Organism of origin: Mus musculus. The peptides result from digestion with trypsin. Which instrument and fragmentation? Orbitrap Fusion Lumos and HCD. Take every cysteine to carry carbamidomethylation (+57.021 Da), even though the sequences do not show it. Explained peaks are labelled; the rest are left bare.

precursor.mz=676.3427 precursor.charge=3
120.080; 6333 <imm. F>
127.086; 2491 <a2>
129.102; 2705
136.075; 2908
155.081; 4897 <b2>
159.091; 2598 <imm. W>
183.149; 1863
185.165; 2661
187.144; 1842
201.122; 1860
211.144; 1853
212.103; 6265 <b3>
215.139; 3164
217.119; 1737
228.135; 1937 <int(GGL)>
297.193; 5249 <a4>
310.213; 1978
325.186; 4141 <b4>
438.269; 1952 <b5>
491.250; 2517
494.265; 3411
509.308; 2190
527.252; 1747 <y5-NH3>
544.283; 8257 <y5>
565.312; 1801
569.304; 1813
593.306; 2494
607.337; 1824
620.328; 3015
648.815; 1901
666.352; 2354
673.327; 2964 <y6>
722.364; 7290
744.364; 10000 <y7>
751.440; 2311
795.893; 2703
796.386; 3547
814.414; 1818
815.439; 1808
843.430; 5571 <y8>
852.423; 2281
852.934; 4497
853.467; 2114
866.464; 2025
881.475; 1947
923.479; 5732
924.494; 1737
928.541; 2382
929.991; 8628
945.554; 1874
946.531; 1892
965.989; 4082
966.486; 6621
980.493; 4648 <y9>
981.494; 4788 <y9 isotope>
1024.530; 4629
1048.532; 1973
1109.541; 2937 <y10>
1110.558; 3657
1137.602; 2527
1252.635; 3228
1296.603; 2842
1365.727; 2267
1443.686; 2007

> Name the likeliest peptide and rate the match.
PGGLLFFWEHVAEPQGSR
Estimated confidence: very strong, 99%

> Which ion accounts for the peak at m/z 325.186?
At m/z 325.186: b4, corresponding to the first 4 residues (PGGL), charge 1+.